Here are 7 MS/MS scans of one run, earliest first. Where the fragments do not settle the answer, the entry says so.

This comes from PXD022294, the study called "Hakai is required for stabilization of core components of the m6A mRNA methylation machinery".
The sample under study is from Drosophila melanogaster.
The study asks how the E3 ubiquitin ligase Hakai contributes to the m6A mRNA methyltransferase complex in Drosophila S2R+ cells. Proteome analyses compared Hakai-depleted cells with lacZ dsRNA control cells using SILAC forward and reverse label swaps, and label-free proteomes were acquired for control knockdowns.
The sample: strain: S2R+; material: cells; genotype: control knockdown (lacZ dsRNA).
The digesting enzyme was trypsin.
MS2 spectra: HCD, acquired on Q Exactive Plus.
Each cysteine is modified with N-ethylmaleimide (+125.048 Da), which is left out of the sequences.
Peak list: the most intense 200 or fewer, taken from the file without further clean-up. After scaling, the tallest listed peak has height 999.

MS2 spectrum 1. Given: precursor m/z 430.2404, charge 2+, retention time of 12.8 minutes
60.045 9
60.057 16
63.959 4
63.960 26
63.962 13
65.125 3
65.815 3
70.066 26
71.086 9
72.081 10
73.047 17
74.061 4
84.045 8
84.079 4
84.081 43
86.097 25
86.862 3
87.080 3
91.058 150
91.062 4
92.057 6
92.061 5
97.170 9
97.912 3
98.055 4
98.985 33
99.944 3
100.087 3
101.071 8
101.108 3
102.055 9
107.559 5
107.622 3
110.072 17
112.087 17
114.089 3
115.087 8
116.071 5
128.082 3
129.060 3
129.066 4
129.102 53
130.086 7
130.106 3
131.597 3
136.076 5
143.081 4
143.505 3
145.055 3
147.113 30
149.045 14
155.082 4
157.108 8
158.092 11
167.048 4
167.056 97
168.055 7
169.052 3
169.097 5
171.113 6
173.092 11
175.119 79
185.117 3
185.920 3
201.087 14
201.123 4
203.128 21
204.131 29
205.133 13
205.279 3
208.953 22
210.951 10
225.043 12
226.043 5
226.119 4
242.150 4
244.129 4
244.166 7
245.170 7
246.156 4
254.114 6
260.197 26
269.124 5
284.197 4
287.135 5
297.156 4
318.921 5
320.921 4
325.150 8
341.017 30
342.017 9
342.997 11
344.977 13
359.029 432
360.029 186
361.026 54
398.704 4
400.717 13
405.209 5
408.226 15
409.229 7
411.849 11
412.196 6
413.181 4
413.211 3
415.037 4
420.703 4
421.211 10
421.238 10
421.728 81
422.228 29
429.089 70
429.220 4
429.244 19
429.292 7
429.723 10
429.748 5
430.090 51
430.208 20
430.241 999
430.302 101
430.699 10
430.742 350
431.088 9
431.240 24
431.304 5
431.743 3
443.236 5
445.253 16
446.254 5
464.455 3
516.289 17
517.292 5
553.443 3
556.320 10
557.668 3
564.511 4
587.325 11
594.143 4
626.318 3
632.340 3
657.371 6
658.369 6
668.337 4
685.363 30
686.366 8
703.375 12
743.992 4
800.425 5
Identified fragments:
175.119  y1 +R
632.340  y5
703.375  y6 +A
443.236  b4
556.320  b5 +L
685.363  b6 +E
157.108  y1-H2O
158.092  y1-NH3
287.135  y2-NH3
668.337  b6-NH3
657.371  a6
421.238  precursor-H2O²⁺
421.728  precursor-NH3²⁺
430.241  precursor²⁺
74.061  imm(T)
84.045  imm(E-H2O)
86.097  imm(L/I)
102.055  imm(E)
112.087  imm(R-NH3)
422.228  precursor-NH3²⁺ isotope
430.742  precursor²⁺ isotope
431.240  precursor²⁺ 2nd isotope
431.743  precursor²⁺ 3rd isotope
686.366  b6 isotope
Likeliest peptide: RANTLER
How sure: weak

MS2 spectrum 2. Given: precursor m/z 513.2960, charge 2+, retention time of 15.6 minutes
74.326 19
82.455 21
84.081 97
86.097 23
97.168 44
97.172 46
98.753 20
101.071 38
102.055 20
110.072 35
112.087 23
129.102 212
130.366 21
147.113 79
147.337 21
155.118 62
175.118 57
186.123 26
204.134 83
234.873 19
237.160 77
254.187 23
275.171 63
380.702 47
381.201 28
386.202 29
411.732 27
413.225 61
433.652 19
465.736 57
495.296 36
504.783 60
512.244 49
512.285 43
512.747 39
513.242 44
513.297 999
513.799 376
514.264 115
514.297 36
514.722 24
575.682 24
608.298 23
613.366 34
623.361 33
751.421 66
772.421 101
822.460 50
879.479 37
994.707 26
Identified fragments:
147.113  y1 +K
204.134  y2 +G
275.171  y3 +A
613.366  y6 +PLQ
413.225  b3 +RQQ
623.361  b5 +PL
751.421  b6 +Q
822.460  b7 +A
411.732  b7²⁺
879.479  b8 +G
129.102  y1-H2O
186.123  y2-H2O
386.202  y4-NH3
504.783  precursor-NH3²⁺
513.297  precursor²⁺
84.081  imm(K-NH3)
86.097  imm(L/I)
101.071  imm(Q)
112.087  imm(R-NH3)
513.799  precursor²⁺ isotope
514.297  precursor²⁺ 2nd isotope
Likeliest peptide: RQQPLQAGK
How sure: strong

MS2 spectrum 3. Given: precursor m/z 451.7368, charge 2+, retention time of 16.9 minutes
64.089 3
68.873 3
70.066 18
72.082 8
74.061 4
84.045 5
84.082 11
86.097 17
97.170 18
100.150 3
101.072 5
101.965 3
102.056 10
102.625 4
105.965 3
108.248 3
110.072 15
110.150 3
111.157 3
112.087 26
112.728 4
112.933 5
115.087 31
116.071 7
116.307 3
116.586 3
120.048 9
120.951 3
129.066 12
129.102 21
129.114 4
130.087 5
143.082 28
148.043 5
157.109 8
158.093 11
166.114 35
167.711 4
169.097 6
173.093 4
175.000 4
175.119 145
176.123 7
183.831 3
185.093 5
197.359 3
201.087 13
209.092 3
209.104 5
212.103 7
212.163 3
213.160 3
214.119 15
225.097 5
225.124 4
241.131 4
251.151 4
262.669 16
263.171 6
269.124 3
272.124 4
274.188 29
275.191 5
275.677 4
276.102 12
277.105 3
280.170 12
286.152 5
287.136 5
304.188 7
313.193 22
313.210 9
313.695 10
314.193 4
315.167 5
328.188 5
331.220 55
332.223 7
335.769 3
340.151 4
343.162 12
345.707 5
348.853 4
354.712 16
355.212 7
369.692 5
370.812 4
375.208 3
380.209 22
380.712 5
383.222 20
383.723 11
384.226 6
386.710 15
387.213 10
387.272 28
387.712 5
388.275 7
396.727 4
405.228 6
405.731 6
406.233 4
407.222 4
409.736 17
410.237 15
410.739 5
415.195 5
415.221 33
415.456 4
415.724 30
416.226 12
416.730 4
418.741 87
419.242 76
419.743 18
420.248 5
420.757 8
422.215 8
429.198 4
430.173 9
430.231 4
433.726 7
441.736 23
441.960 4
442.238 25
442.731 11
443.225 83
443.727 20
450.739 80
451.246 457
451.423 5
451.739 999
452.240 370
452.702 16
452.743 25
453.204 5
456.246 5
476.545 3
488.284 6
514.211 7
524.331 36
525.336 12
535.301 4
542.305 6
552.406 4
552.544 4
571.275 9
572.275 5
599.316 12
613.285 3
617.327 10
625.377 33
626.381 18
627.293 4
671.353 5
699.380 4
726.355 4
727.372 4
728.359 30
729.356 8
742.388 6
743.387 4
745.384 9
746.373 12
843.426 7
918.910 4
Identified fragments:
175.119  y1 +R
488.284  y4 +ALE
617.327  y5 +E
746.373  y6 +E
286.152  b2 +RE
415.195  b3 +E
599.316  b5 +AL
728.359  b6 +E
157.109  y1-H2O
158.093  y1-NH3
287.136  y2-NH3
269.124  b2-NH3
129.114  a1
442.731  precursor-H2O²⁺
443.225  precursor-NH3²⁺
451.739  precursor²⁺
84.045  imm(E-H2O)
86.097  imm(L/I)
102.056  imm(E)
112.087  imm(R-NH3)
176.123  y1 isotope
443.727  precursor-NH3²⁺ isotope
452.240  precursor²⁺ isotope
452.743  precursor²⁺ 2nd isotope
729.356  b6 isotope
Likeliest peptide: REEALER
How sure: moderate

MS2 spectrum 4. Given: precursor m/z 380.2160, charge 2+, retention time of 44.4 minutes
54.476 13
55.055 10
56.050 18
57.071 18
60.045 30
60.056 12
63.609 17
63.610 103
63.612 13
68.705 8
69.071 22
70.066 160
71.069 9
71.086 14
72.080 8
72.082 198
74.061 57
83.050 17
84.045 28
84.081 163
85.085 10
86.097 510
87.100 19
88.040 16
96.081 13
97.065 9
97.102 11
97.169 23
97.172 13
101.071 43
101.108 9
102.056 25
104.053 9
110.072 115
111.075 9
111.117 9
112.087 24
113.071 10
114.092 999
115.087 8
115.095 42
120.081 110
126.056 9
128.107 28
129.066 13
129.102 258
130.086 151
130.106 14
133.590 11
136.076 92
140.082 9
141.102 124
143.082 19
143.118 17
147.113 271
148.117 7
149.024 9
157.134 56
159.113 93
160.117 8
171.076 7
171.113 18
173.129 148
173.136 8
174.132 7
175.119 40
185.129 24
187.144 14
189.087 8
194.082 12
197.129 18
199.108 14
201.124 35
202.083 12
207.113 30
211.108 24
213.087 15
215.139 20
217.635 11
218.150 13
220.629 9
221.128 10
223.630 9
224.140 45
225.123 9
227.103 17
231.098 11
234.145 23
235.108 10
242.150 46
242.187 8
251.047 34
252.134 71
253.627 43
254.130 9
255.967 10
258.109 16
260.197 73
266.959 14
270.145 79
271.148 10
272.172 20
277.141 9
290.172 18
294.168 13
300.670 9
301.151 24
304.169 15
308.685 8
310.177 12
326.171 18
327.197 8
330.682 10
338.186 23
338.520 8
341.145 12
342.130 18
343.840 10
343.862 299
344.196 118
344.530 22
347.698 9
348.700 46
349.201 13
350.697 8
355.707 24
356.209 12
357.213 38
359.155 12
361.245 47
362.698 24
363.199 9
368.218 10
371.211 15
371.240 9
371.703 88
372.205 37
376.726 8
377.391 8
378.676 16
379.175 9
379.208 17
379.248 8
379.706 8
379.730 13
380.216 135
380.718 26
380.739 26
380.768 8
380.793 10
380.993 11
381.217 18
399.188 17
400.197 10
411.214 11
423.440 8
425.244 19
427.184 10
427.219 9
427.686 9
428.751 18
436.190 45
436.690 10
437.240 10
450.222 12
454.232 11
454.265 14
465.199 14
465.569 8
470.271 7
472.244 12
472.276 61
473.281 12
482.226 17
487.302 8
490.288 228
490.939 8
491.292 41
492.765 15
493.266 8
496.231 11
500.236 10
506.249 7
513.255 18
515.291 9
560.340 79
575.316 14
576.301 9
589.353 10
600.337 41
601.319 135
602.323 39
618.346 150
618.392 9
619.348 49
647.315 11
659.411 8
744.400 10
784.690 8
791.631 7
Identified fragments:
147.113  y1 +K
260.197  y2 +I
361.245  y3 +T
490.288  y4 +E
199.108  b2 +TP
270.145  b3 +A
399.188  b4 +E
500.236  b5 +T
129.102  y1-H2O
130.086  y1-NH3
242.187  y2-H2O
472.276  y4-H2O
252.134  b3-H2O
482.226  b5-H2O
74.061  a1
171.113  a2
242.150  a3
472.244  a5
371.211  precursor-H2O²⁺
371.703  precursor-NH3²⁺
380.216  precursor²⁺
70.066  imm(P)
84.045  imm(E-H2O)
84.081  imm(K-NH3)
86.097  imm(L/I)
101.108  imm(K)
102.056  imm(E)
71.069  imm(P) isotope
85.085  imm(K-NH3) isotope
87.100  imm(L/I) isotope
130.106  y1-H2O isotope
148.117  y1 isotope
271.148  b3 isotope
372.205  precursor-NH3²⁺ isotope
380.718  precursor²⁺ isotope
473.281  y4-H2O isotope
491.292  y4 isotope
Likeliest peptide: TPAETIK
How sure: weak

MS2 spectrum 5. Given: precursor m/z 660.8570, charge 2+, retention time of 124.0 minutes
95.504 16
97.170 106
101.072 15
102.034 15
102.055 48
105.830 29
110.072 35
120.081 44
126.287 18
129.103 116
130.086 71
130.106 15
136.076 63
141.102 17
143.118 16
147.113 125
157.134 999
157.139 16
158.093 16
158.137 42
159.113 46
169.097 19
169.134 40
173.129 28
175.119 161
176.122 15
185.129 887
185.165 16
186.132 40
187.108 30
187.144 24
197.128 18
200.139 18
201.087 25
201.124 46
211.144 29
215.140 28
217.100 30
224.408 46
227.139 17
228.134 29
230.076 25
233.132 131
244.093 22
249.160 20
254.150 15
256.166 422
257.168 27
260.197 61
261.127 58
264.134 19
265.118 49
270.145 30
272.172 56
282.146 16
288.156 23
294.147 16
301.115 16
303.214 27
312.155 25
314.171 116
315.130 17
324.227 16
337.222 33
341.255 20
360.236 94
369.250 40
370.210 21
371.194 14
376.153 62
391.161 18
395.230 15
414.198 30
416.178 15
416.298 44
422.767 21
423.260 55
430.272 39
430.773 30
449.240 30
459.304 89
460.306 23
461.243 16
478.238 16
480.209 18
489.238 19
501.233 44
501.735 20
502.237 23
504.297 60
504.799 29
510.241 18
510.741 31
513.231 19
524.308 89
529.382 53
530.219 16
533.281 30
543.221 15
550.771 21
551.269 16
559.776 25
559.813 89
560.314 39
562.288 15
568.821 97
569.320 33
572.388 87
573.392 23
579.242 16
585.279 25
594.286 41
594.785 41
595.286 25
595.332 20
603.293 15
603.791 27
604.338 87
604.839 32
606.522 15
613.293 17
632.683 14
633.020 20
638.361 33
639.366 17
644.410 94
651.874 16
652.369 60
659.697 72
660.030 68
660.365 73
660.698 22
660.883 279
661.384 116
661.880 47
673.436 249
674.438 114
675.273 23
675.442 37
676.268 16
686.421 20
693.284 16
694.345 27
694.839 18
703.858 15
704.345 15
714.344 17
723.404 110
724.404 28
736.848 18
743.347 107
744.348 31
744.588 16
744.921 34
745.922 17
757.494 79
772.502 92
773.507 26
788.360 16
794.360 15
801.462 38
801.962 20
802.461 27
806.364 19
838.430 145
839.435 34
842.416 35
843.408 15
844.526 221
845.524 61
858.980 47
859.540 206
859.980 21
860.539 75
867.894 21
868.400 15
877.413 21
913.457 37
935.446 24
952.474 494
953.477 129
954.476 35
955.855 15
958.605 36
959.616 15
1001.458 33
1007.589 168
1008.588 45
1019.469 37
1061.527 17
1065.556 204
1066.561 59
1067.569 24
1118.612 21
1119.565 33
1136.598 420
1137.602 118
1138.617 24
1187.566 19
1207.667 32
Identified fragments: no ion series assigned
Likeliest peptide: no reliable match
Part of the spectrum fits: M[Oxidation]IDIKDGETVSVTLVGKR [z=3] - y1 175.119, b2 261.127, y2 303.214, y3 360.236, b3 376.153, y4 459.304, b4 489.238, y5 572.388, y6 673.436, y7 772.502, y8 859.540, y9 958.605, b9 1019.469

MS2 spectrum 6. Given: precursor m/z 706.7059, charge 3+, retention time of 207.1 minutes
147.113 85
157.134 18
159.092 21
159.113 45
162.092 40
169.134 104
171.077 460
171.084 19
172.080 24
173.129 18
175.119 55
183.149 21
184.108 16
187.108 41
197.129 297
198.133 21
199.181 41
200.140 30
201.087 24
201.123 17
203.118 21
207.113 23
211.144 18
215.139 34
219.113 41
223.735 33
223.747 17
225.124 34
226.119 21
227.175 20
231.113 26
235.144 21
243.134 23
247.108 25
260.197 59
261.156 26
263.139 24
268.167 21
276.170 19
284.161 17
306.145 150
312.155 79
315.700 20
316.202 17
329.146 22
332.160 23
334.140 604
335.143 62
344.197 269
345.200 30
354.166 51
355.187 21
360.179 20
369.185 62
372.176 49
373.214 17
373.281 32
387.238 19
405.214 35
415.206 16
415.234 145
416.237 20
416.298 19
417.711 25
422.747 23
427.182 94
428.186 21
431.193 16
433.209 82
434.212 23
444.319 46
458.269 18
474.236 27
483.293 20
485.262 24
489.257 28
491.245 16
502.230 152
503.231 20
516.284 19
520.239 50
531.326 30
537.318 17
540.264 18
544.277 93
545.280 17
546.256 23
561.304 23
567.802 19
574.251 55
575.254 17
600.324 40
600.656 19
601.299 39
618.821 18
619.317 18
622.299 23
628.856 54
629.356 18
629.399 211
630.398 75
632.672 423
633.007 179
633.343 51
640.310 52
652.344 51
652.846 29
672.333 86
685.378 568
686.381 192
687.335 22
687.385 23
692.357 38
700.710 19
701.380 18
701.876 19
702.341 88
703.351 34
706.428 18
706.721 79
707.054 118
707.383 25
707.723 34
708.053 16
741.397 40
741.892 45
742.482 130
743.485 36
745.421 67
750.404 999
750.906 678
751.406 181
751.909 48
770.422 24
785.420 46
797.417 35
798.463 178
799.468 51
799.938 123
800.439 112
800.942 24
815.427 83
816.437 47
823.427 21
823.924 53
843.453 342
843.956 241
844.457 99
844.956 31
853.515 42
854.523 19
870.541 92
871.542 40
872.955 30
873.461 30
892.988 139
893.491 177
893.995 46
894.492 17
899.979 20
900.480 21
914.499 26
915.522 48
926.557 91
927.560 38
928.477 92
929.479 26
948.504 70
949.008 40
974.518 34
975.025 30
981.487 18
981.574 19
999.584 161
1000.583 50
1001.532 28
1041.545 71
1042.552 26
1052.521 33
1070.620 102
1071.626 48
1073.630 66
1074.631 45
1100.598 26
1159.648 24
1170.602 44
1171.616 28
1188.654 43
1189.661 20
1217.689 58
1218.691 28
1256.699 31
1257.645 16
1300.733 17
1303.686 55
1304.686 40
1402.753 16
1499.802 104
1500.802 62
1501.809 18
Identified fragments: no ion series assigned
Likeliest peptide: not identified

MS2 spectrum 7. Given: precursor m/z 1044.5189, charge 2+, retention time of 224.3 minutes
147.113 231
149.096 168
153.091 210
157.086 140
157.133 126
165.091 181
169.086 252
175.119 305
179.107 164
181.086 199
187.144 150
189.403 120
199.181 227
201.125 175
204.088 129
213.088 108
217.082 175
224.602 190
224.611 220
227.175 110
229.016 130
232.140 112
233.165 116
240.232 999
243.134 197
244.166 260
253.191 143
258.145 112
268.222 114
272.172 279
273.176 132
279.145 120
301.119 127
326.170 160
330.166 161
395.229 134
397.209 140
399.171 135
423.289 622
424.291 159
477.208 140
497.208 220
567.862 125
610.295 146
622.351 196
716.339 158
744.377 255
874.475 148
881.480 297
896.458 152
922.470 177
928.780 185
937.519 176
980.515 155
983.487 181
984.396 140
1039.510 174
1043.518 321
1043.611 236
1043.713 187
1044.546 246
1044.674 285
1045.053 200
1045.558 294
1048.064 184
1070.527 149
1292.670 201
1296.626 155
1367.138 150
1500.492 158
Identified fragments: no ion series assigned
Likeliest peptide: none found